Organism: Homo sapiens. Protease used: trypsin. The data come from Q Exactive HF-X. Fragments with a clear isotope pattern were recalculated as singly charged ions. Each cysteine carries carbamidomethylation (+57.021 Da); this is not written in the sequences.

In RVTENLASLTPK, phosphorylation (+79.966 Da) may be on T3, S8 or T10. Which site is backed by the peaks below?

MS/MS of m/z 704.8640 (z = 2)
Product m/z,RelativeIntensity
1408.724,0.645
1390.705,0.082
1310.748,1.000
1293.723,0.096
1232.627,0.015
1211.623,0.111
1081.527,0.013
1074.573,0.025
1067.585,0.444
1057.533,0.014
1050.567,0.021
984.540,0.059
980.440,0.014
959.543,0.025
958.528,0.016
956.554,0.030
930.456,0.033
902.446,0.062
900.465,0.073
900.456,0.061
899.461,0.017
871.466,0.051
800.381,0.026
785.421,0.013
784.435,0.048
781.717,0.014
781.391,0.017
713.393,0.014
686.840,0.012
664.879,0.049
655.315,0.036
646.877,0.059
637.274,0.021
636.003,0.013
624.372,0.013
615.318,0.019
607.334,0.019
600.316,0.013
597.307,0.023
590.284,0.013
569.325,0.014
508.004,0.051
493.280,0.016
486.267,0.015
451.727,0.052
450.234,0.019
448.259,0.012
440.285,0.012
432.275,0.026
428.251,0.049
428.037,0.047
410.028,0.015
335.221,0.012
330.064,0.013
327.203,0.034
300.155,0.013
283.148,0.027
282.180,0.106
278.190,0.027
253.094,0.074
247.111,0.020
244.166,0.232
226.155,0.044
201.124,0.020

The modified residue is T10: RVTENLASLT[Phospho]PK. Judged by b8 at 871.466 and b9 at 984.540, the fit is to T10 and not to S8. Compatible with b7 at 784.435, b8 at 871.466 and b9 at 984.540: T10. Not compatible: T3.

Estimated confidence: confident, 99%
Assignments:
| m/z | ion |
|---|---|
| 226.155 | y2-H2O |
| 244.166 | y2 |
| 327.203 | y3-H3PO4 |
| 440.285 | y4-H3PO4 |
| 486.267 | b4 |
| 600.316 | b5 |
| 713.393 | b6 |
| 784.435 | b7 |
| 871.466 | b8 |
| 956.554 | a9 |
| 984.540 | b9 |
| 1067.585 | b10-H3PO4 |
| 1408.724 | p |